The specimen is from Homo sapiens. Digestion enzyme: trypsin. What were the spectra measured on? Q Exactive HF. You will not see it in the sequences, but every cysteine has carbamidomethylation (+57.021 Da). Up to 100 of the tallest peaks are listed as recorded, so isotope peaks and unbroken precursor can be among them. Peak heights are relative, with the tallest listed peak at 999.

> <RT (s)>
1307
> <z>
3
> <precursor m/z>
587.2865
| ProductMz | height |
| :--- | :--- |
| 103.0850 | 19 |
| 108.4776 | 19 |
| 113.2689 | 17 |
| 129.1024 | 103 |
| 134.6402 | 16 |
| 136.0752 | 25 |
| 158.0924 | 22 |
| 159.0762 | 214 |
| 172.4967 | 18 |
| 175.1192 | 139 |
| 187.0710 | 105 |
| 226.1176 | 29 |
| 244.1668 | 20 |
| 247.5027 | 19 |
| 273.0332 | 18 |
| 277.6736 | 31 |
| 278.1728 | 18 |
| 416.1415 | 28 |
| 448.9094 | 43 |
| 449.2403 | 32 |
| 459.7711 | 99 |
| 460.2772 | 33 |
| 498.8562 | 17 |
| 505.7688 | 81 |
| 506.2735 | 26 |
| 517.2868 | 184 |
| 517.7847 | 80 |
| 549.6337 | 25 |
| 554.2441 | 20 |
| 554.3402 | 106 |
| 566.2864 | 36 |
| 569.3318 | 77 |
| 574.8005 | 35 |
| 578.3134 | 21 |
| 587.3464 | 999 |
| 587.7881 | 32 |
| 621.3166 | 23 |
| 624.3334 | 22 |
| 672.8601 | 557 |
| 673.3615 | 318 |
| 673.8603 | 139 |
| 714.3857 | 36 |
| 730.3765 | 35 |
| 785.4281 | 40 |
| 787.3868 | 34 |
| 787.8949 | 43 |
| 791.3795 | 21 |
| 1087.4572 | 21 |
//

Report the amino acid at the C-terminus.
R = arginine.

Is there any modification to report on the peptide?
Modifications to report: none.

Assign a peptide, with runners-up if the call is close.
DANDPVDDRHAPPGKR
Certainty: very strong

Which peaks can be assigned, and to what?
158.0924: y1-NH3
159.0762: a2
175.1192: y1
187.0710: b2
277.6736: y5++
278.1728: y5++ M+1
416.1415: b4
459.7711: y8++
460.2772: y8++ M+1
517.2868: y9++
517.7847: y9++ M+1
554.3402: y5
566.2864: y10-NH3++
574.8005: y10++
624.3334: y11++
672.8601: y12++
673.3615: y12++ M+1
673.8603: y12++ M+2
730.3765: y13++
787.3868: y14++
787.8949: y14++ M+1

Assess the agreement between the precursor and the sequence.
By calculation the m/z is 587.2872, which means an error of -1.2 ppm.

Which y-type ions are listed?
y1, y5, y8, y9, y10, y11, y12, y13 and y14.

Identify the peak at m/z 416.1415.
What appears at m/z 416.1415 is b4, namely the first 4 residues (DAND), charge 1+.

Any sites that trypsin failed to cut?
2 skipped, after R9 and K15.